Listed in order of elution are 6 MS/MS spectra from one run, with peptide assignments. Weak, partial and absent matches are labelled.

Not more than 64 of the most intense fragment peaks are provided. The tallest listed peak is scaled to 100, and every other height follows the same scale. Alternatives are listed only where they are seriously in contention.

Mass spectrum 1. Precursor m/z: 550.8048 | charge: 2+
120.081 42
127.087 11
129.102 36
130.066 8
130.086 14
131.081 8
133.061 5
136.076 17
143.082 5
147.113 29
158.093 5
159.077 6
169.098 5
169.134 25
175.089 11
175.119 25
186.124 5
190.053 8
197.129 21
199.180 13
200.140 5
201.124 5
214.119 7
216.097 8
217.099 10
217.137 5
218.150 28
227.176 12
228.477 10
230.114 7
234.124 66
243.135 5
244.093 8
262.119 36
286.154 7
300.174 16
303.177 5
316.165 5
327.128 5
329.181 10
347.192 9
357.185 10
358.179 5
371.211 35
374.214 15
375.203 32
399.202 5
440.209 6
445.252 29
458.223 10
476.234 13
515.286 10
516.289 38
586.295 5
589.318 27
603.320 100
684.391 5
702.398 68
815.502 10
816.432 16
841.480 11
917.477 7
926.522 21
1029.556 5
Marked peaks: 129.102 = y1-H2O; 130.086 = y1-NH3; 147.113 = y1; 175.089 = a2; 200.140 = y2-H2O; 201.124 = y2-NH3; 218.150 = y2; 286.154 = y5-H2O++; 329.181 = y3-H2O; 347.192 = y3; 371.211 = a4; 399.202 = b4; 458.223 = y4-H2O; 476.234 = y4; 515.286 = y9++; 589.318 = y5; 684.391 = y6-H2O; 702.398 = y6; 1029.556 = y9
First choice: AMT[Dehydrated]ILLEEAK
Match confidence: good
Other possibilities: nothing close

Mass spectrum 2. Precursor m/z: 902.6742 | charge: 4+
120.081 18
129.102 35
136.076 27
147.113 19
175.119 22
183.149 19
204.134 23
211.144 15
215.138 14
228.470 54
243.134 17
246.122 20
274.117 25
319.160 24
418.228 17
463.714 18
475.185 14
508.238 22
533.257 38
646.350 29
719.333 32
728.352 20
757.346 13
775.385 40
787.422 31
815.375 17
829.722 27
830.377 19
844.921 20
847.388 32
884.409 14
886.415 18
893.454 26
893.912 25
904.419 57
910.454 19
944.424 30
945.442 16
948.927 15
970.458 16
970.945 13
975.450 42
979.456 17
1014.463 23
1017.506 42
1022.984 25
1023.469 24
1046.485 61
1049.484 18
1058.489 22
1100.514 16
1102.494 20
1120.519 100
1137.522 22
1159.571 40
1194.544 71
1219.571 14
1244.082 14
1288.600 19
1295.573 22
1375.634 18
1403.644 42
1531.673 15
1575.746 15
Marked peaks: 120.081 = b2-NH3++; 129.102 = y1-H2O; 147.113 = y1; 204.134 = y2; 215.138 = internal IE-CO; 243.134 = internal IE; 319.160 = y3; 418.228 = y4; 463.714 = b8-H2O++; 475.185 = internal CIEE; 508.238 = b9++; 533.257 = y5; 646.350 = y6; 728.352 = b6; 775.385 = y7; 815.375 = b7; 829.722 = b25+++; 886.415 = y8-H2O; 904.419 = y8; 944.424 = b8; 970.458 = b19-H2O++; 970.945 = b19-NH3++; 979.456 = b19++; 1014.463 = b20-NH3++; 1017.506 = y9; 1022.984 = b20++; 1046.485 = y31+++; 1049.484 = b21-H2O++; 1058.489 = b21++; 1100.514 = b22-NH3++; 1102.494 = b10; 1120.519 = y10; 1137.522 = b23++; 1194.544 = b24++; 1219.571 = y11; 1244.082 = b25++; 1295.573 = b26++; 1375.634 = b13; 1575.746 = b15
First choice: RVDVEESEASSSVSISHSASATGNVCIEEIDVDGK via the M+1 peak
Match confidence: firm
Other possibilities: nothing close

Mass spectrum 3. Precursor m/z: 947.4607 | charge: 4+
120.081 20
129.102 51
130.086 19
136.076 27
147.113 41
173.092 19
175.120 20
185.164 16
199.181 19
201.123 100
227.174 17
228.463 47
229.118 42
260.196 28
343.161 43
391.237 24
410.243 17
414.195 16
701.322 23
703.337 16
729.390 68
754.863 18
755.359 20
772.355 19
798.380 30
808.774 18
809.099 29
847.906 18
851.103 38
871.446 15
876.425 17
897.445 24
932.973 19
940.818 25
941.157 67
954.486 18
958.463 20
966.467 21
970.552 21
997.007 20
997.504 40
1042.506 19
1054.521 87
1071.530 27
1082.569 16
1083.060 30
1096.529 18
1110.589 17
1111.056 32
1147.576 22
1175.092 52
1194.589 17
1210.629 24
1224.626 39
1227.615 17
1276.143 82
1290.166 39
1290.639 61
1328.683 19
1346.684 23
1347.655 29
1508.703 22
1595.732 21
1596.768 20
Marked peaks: 120.081 = imm. F; 175.120 = y1; 201.123 = a2; 229.118 = b2; 343.161 = b3; 410.243 = internal PPSK; 414.195 = b4; 729.390 = y6; 851.103 = y22+++; 897.445 = y15-NH3++; 970.552 = y8; 1071.530 = y18++; 1227.615 = y21++; 1276.143 = y22++; 1328.683 = y11
First choice: DLNATFDLSEEPPSKPSFHECIGWDKIPQELSR via the M+1 peak
Match confidence: good
Other possibilities: nothing close

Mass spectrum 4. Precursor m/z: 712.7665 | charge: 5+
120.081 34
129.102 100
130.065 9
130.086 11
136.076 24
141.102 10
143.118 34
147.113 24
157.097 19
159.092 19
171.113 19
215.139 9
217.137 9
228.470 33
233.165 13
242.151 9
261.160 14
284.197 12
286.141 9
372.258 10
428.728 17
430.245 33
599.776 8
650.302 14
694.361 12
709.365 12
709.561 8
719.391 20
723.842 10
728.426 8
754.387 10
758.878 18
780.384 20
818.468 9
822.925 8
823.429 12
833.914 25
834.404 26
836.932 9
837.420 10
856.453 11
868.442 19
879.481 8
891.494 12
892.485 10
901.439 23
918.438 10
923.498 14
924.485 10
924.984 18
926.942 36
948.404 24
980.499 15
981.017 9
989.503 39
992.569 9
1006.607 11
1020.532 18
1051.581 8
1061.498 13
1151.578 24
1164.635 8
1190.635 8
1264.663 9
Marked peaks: 120.081 = imm. F; 129.102 = y1-H2O; 130.086 = y1-NH3; 147.113 = y1; 217.137 = a2; 286.141 = internal GDI; 428.728 = y8++; 599.776 = b10++; 650.302 = b11++; 694.361 = y13++; 719.391 = y7; 723.842 = b12++; 758.878 = y14++; 780.384 = b13++; 822.925 = y15++; 823.429 = y15++ M+1; 836.932 = b14++; 856.453 = y8; 879.481 = y16++; 901.439 = b15++; 948.404 = b8; 1061.498 = b9
First choice: MLRTESDDLHTFLLEIKETTESLHGDISSLK via the M+1 peak
Match confidence: good
Other possibilities: nothing close

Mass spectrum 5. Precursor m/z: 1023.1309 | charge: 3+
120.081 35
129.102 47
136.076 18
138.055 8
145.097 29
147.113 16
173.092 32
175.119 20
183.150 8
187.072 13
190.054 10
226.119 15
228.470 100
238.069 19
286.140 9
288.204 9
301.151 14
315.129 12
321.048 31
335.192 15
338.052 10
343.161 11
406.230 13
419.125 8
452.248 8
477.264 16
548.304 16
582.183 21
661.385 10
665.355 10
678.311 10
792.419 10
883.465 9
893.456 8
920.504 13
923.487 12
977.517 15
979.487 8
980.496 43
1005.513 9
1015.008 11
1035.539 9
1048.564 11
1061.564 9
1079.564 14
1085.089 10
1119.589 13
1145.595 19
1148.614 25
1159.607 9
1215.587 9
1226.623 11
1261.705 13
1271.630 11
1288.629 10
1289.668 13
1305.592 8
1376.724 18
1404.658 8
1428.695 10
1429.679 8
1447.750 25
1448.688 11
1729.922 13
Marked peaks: 120.081 = imm. F; 129.102 = y1-H2O; 145.097 = a2; 147.113 = y1; 173.092 = b2; 335.192 = y3; 343.161 = b4-H2O; 406.230 = y4; 477.264 = y5; 548.304 = y6; 661.385 = y7; 792.419 = y8; 980.496 = y10; 1061.564 = y11-H2O; 1079.564 = y11; 1226.623 = y12; 1428.695 = y14
First choice: TASTM[Oxidation]ENDEESVKEASDFVGMMLAAATSK via the M+1 peak
Match confidence: good
Other possibilities: nothing close

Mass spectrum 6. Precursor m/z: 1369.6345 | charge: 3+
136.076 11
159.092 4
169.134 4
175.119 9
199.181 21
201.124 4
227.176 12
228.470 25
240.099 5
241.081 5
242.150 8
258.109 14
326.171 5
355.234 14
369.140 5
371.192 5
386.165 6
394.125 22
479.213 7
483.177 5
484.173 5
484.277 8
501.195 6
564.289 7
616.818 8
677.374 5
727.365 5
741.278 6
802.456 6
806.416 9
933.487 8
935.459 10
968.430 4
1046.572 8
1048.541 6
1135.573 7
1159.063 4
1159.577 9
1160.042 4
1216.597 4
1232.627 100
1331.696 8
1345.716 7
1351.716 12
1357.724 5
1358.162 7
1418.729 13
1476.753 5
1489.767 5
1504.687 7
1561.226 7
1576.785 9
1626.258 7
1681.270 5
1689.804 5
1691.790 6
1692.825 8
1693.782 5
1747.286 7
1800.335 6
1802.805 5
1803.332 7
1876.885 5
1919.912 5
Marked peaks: 136.076 = imm. Y; 175.119 = y1; 199.181 = a2; 201.124 = internal SL; 227.176 = b2; 240.099 = internal QE-H2O; 242.150 = internal LQ; 258.109 = internal QE; 355.234 = b3; 371.192 = internal LQE; 386.165 = internal QEQ; 484.277 = b4; 501.195 = internal QEQD; 564.289 = y4; 616.818 = y10++; 677.374 = y5; 727.365 = b6; 806.416 = y6; 935.459 = y7; 968.430 = b8-NH3; 1048.541 = y8; 1135.573 = y9; 1159.063 = y20++; 1232.627 = y10; 1331.696 = y11; 1418.729 = y12; 1489.767 = y13; 1576.785 = y14; 1626.258 = y28++; 1803.332 = y31-H2O++
First choice: LLQEQDQ[Deamidated]ELCEILCMPHYDIDSASVPSLEELNQFR
Match confidence: fair
Other possibilities: LLQEQDQELCEILCMPHYDIDSASVPSLEELNQFR via the M+1 peak (speculative); LLQEQ[Deamidated]DQELCEILCMPHYDIDSASVPSLEELNQFR (speculative)

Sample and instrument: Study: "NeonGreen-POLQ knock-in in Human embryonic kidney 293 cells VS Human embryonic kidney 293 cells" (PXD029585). The specimen is from Homo sapiens. The sample: strain: HEK-293T; material: nuclear extract; extract: mNeonGreen-Trap immunoprecipitation. The enzyme used for digestion was trypsin. Instrument and fragmentation method: Orbitrap Exploris 480, HCD.